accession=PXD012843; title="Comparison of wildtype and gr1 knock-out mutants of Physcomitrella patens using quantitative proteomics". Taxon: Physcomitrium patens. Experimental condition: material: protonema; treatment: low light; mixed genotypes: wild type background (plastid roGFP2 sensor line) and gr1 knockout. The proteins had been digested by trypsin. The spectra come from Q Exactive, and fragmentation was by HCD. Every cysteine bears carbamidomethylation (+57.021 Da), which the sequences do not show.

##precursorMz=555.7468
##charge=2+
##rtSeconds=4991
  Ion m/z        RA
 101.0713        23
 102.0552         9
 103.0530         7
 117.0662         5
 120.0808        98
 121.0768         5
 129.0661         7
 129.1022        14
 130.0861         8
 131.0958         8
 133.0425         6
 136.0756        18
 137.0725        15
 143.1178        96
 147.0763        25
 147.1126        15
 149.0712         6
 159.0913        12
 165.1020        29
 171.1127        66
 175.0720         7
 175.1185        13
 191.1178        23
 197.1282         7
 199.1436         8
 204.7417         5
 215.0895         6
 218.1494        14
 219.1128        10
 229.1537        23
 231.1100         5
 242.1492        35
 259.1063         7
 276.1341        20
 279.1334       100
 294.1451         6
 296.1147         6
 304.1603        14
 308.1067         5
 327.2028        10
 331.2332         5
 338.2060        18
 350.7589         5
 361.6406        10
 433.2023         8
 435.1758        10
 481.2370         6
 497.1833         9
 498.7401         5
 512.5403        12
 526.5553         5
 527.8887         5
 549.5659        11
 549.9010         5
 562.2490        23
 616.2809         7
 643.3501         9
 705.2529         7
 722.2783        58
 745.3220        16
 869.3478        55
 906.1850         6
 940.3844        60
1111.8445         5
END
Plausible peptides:
#1 GLAFCEEER: 99%
Formula: C46H71N13O17S; Matched intensity: 52%; Cleavages seen: 7 of 8; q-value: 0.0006; Protein's organism: Physcomitrium patens; Stretches of unproven order: G1-L2
Annotated peaks:
imm F 120.0808
a2+ 143.1178
b2+ 171.1127
y7+ 940.3844
y5+ 722.2783
y6+ 869.3478
b3+ 242.1492
internal AF-CO 191.1178
y4+ 562.2490
y2+ 304.1603
y1+ 175.1185
y5++ 361.6406
internal AF 219.1128
y6++ 435.1758
imm E 102.0552
y3+ 433.2023
y5-NH3+ 705.2529
imm C(cam) 133.0425
internal FC 308.1067